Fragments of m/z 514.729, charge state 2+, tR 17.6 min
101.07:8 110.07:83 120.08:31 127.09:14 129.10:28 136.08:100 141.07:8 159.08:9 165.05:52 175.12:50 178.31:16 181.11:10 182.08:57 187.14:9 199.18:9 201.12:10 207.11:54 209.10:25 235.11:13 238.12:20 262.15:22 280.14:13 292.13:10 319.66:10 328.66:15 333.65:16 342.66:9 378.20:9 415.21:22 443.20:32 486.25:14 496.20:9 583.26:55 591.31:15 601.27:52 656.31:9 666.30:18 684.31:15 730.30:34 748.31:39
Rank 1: SFAHASM[Oxidation]VY (confident)
Elemental formula: C46H65N11O14S
Calculated monoisotopic mass: 1027.4433 Da
Backbone bonds with an ion: 5 of 8
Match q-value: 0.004
Protein: Isocitrate dehydrogenase [NADP] (O3P69_015155, A0AAW0T409)
Protein positions: 190-198
Taxon: Scylla paramamosain
Specificity: one end was not made by the enzyme
Fragment assignments: 110.07 -> immonium H; 120.08 -> immonium F; 136.08 -> immonium Y; 141.07 -> internal AS-H2O; 159.08 -> internal AS; 181.11 -> internal AH-CO; 182.08 -> y1; 207.11 -> a2; 209.10 -> internal AH; 235.11 -> b2; 280.14 -> internal AHA; 292.13 -> b6-H2O^2; 415.21 -> a4; 443.20 -> b4; 583.26 -> b6-H2O; 601.27 -> b6; 684.31 -> b7-CH4SO; 730.30 -> b7-H2O; 748.31 -> b7

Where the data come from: The analysed material came from Scylla paramamosain. Label-free proteomics of mud crab gills to study responses to low (5 ppt) and high (33 ppt) salinity compared with 25 ppt control, after 6 hours and 10 days of exposure. Three individuals per group were sampled. The proteins underwent trypsin digestion. Which instrument and fragmentation? Orbitrap Fusion Lumos and HCD.